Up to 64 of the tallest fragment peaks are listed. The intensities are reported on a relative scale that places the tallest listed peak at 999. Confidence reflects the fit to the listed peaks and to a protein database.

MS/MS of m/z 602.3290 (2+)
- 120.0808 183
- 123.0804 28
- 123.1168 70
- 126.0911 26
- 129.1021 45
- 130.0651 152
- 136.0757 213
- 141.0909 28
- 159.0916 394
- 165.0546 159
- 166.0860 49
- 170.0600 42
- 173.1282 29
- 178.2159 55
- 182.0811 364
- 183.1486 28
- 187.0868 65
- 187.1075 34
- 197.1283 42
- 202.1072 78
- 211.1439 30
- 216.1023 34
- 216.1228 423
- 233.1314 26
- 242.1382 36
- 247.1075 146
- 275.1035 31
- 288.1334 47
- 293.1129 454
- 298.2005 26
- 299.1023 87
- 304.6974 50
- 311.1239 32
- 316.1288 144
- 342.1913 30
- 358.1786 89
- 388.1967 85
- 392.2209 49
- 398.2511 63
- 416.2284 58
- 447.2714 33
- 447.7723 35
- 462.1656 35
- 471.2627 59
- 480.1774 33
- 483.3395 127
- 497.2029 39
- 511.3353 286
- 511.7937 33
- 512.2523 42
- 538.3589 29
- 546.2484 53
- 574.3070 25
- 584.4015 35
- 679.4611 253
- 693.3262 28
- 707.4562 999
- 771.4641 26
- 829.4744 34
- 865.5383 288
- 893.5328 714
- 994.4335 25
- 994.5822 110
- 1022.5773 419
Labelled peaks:
136.0757 Imm-Y
159.0916 Imm-W
182.0811 y1
183.1486 LP-CO internal
197.1283 PV internal
211.1439 LP internal
288.1334 WE-CO internal
293.1129 y2-H2O
304.6974 b5++
311.1239 y2
316.1288 WE internal
398.2511 b3
447.2714 b7++
447.7723 b7++ isotope
483.3395 a4
497.2029 y3
511.3353 b4
511.7937 b8++
512.2523 PVWE internal
679.4611 a6
693.3262 y5
707.4562 b6
865.5383 a7
893.5328 b7
994.5822 a8
1022.5773 b8
Plausible peptides:
* RLQLPVWEY | almost certain
Modified residues: none | Calculated monoisotopic mass: 1202.6448 Da | Precursor mass error: -1.1 ppm | Explained intensity: 68% | Bond coverage: 6 of 8 | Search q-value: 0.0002 | Species: Homo sapiens | Order not shown by the fragments: R1-Q3

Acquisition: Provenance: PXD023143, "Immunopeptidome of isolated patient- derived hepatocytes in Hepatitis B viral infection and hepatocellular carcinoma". Organism(s): Homo sapiens. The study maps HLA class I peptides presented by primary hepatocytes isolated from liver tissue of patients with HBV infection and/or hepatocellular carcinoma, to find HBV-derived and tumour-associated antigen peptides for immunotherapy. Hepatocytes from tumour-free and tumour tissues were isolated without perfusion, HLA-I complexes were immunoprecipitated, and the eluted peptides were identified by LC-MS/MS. Sample details: extract: HLA-I bound peptides (immunoprecipitation). These peptides were analyzed without prior protease digestion. Acquired on Orbitrap Fusion Lumos with HCD.